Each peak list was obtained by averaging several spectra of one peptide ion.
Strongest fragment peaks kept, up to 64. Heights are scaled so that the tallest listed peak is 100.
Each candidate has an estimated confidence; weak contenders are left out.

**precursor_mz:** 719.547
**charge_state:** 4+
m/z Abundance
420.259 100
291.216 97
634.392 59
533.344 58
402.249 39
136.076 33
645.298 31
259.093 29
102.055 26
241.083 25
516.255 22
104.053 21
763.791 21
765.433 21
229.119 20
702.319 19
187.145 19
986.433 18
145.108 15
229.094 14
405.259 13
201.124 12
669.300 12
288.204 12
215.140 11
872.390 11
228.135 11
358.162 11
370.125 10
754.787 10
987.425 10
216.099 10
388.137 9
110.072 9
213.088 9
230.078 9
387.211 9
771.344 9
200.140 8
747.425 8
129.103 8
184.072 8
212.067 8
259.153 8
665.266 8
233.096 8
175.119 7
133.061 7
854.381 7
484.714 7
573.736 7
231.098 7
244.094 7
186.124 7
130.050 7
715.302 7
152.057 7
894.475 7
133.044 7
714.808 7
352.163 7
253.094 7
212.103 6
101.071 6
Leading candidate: [iTRAQ4plex]-NQEEGS[Phospho]TNC[Carbamidomethyl]S[Phospho]NVVEEEMTLEK[iTRAQ4plex] [favoured] or [iTRAQ4plex]-NQEEGST[Phospho]NC[Carbamidomethyl]S[Phospho]NVVEEEMTLEK[iTRAQ4plex] [outside chance]
Peak identities (best match):
* 101.071 = imm(Q)
* 102.055 = imm(E)
* 104.053 = imm(M)
* 133.044 = imm(C(cam))
* 145.108 = tag ion
* 187.145 = internal-TL-CO
* 201.124 = internal-VE-CO
* 215.140 = internal-TL
* 216.099 = internal-TN
* 229.119 = internal-VE
* 231.098 = internal-EE-CO
* 233.096 = internal-MT
* 241.083 = internal-EE-H2O
* 259.093 = internal-EE
* 259.153 = b1+
* 291.216 = y1+
* 358.162 = internal-VEE
* 370.125 = internal-EEE-H2O
* 387.211 = b2+
* 388.137 = internal-EEE
* 402.249 = y2-H2O+
* 420.259 = y2+
* 516.255 = b3+
* 533.344 = y3+
* 634.392 = y4+
* 645.298 = b4+
* 702.319 = b5+
* 747.425 = y5-H2O+
* 765.433 = y5+
* 771.344 = b6-H3PO4+
* 872.390 = b7-H3PO4+
* 894.475 = y6+
* 986.433 = b8-H3PO4+
* 987.425 = b8-H3PO4+ 13C

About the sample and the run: The sample under study is from Plasmodium falciparum. Fragmentation = HCD.